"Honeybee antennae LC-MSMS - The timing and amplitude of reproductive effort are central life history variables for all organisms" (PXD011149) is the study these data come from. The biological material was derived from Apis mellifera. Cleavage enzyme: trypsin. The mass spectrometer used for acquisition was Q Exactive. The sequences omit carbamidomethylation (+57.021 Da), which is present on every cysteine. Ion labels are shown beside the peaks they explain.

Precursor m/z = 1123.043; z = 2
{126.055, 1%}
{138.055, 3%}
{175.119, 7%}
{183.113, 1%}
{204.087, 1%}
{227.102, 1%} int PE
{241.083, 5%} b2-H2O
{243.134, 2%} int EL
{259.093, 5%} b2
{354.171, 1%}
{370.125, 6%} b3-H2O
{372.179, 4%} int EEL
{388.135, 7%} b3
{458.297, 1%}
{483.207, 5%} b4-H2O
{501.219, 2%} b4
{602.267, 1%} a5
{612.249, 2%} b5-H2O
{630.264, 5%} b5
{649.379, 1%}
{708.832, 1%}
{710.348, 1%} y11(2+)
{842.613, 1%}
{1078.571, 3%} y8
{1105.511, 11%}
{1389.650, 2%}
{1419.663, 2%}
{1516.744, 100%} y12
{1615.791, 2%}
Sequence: EEELEVPPEDLCRPYIEK - probable
Mods: only the fixed ones
Chemical formula: C98H153N23O35S
Backbone bonds with an ion: 7 of 17
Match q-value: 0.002
Protein: Sarcalumenin isoform X1 (LOC100576703, A0A7M7L6D1)
Protein positions: 30-47
Protein's organism: Apis mellifera
Specificity: one end was not made by the enzyme
Order not shown by the fragments: P8-D10, L11-K18